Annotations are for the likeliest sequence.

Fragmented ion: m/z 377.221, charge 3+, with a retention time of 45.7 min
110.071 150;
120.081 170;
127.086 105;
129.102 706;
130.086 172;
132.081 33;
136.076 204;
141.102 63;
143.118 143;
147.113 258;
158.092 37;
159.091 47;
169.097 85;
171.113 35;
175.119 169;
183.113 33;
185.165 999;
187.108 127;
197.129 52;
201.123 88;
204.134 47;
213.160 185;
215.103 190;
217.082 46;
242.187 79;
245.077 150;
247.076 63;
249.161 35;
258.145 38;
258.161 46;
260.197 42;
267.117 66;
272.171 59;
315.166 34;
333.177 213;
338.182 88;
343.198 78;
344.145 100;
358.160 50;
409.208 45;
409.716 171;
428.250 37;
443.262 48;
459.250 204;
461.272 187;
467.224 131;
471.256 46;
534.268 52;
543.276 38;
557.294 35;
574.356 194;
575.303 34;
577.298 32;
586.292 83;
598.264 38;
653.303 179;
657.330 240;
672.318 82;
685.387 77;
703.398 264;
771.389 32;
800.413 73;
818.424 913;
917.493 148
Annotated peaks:
147.11: y1 +K
333.18: y3 +GE
461.27: y4 +K
574.36: y5 +L
703.40: y6 +E
818.42: y7 +D
409.72: y7++
917.49: y8 +V
459.25: y8++
213.16: b2 +VI
129.10: y1-H2O
130.09: y1-NH3
258.15: y2-H2O
315.17: y3-H2O
443.26: y4-H2O
685.39: y6-H2O
343.20: y6-H2O++
800.41: y7-H2O
185.17: a2
187.11: VD-CO internal
215.10: VD internal
217.08: DE-CO internal
242.19: LK internal
245.08: DE internal
344.15: VDE internal
358.16: DEL internal
428.25: ELKG internal
Rank 1: VIVDELKGEK
Assignment confidence: very strong, 99%
Chemical formula: C50H88N12O17
Explained intensity: 66%
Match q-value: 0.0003
Residues whose order the peaks leave open: V1-I2, G8-E9

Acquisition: The protease used was trypsin. The spectra come from Orbitrap Exploris 480, and fragmentation was by HCD.